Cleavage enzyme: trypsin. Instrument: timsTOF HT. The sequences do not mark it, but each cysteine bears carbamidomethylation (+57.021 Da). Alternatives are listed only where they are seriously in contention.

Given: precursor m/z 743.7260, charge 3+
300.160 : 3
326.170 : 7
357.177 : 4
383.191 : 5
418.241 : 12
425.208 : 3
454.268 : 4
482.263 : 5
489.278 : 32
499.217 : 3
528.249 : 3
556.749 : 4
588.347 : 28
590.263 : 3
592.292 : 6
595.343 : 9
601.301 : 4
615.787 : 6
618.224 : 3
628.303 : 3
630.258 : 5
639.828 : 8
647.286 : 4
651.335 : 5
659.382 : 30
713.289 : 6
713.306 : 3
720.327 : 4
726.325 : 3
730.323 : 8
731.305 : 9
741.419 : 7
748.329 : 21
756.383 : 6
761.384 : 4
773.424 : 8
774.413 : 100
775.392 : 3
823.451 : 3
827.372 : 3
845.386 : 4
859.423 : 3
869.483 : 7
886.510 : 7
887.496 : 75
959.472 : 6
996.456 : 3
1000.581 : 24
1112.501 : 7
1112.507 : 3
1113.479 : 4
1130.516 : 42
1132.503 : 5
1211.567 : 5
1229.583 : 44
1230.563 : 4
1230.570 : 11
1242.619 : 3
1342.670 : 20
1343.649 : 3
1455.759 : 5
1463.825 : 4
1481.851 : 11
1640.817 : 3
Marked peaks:
- 326.170: internal PID
- 357.177: internal N[+0.9840]AVA
- 383.191: internal PIDG
- 418.241: y(4)
- 482.263: internal PIDGV
- 489.278: y(5)
- 588.347: y(6)
- 590.263: b(5)
- 595.343: internal PIDGVL
- 630.258: b(6)-NH3
- 647.286: b(6)
- 659.382: y(7)
- 730.323: b(7)-H2O
- 731.305: b(7)-NH3
- 741.419: y(15)^2+
- 748.329: b(7)
- 774.413: y(8)
- 827.372: b(8)-H2O
- 845.386: b(8)
- 869.483: y(9)-H2O
- 887.496: y(9)
- 1000.581: y(10)
- 1112.507: b(11)-H2O
- 1113.479: b(11)-NH3
- 1130.516: b(11)
- 1211.567: b(12)-H2O
- 1229.583: b(12)
- 1342.670: b(13)
- 1455.759: b(14)
- 1463.825: y(15)-H2O
- 1481.851: y(15)
Ranked matches:
1. ITCTNGTPIDGVLIN[+0.9840]AVASVGR (0.99)
Modified residues: deamidation on N15
Calculated monoisotopic mass: 2228.1471 Da
Precursor mass error: +4.1 ppm
Explained intensity: 79%
Protein: Tail fiber protein (A0A6M4B9N9)
Residues: 110-131
Neutral mass: 2228.156 Da
Order not fixed by the main ion series: I1-N5, I9-G11, S19-R22